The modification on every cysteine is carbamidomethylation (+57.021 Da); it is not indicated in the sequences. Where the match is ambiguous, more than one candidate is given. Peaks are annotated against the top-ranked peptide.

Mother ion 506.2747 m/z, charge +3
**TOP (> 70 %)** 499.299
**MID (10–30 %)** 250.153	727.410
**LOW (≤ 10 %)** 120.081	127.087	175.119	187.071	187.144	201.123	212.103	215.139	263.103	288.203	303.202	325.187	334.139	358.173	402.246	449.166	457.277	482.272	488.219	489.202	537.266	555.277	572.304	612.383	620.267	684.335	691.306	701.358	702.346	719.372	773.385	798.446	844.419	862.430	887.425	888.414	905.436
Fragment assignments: 175.119 = y1, 288.203 = y2, 402.246 = y3, 499.299 = y4, 250.153 = y4++, 612.383 = y5, 727.410 = y6, 798.446 = y7, 215.139 = b2, 457.277 = b4, 572.304 = b5, 719.372 = b6, 905.436 = b8, 482.272 = y4-NH3, 555.277 = b5-NH3, 701.358 = b6-H2O, 702.346 = b6-NH3, 773.385 = b7-NH3, 887.425 = b8-H2O, 888.414 = b8-NH3, 187.144 = a2, 187.071 = internal AD, 212.103 = internal PN, 263.103 = internal DF, 325.187 = internal IPN, 334.139 = internal DFA, 358.173 = internal AK[Carbamyl]D, 449.166 = internal DFAD, 120.081 = imm(F)
First choice: LTAK[Carbamyl]DFADIPNLR (moderate); alternatively [Carbamyl]-LTAKDFADIPNLR (very low)
Observed mass: 1515.802 Da

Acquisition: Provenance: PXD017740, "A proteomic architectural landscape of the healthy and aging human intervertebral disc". Species: Homo sapiens. Spatial proteomics of human lumbar intervertebral discs from a young and an aged cadaver, sampling 11 locations (outer and inner annulus fibrosus, nucleus pulposus and transition zone) across three disc levels to build a reference proteome and describe age-related changes. Recorded for this sample: material: intervertebral disc; extract: 4M guanidine hydrochloride extract, tryptic peptides; fraction: high pH reversed-phase fraction 2. Protease: trypsin. Note that the data were acquired on Orbitrap Fusion Lumos with HCD fragmentation.